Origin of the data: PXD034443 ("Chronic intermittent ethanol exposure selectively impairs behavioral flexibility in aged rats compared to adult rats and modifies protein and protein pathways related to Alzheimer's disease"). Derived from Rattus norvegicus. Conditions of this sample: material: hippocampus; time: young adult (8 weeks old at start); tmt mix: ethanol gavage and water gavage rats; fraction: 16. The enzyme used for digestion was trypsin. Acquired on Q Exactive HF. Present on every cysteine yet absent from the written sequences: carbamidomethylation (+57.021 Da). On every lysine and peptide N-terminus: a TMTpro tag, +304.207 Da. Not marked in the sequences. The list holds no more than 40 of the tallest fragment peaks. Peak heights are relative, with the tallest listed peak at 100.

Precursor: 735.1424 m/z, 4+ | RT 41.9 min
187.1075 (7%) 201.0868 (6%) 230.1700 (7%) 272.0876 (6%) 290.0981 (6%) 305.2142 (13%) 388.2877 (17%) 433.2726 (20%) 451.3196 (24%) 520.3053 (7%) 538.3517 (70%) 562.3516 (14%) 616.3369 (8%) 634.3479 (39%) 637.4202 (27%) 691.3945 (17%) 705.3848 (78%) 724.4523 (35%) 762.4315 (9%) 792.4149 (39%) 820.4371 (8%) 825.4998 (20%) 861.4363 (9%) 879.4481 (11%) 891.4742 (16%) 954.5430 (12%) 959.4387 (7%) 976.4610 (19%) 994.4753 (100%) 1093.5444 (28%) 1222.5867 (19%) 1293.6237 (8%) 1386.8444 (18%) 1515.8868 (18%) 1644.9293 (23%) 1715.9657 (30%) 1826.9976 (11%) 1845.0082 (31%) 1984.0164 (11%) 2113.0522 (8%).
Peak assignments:
- 187.1075: SV internal
- 201.0868: EA internal
- 272.0876: SSD-H2O internal
- 290.0981: SSD internal
- 305.2142: intact tag
- 433.2726: b1
- 451.3196: y1
- 520.3053: b2
- 538.3517: y2
- 562.3516: EK internal
- 616.3369: b3-H2O
- 634.3479: b3
- 637.4202: y3
- 691.3945: EEK internal
- 705.3848: b4
- 724.4523: y4
- 762.4315: AEEK internal
- 792.4149: b5
- 820.4371: EEKE internal
- 825.4998: y5
- 861.4363: b6-H2O
- 879.4481: b6
- 954.5430: y6
- 976.4610: b7-H2O
- 994.4753: b7
- 1093.5444: b8
- 1222.5867: b9
- 1293.6237: b10
- 1386.8444: y7
- 1515.8868: y8
- 1644.9293: y9
- 1715.9657: y10
- 1826.9976: y11-H2O
- 1845.0082: y11
- 1984.0164: b13
- 2113.0522: b14
Interpretation: QSNASSDVEAEEKETSVSK
Confidence: 0.99
PTMs: only the fixed ones; Elemental formula: C104[13C]21H208N26[15N]6O47; Backbone bonds with an ion: 18 of 18; Protein: PC4 and SFRS1-interacting protein (Psip1, Q812D1); Taxon: Rattus norvegicus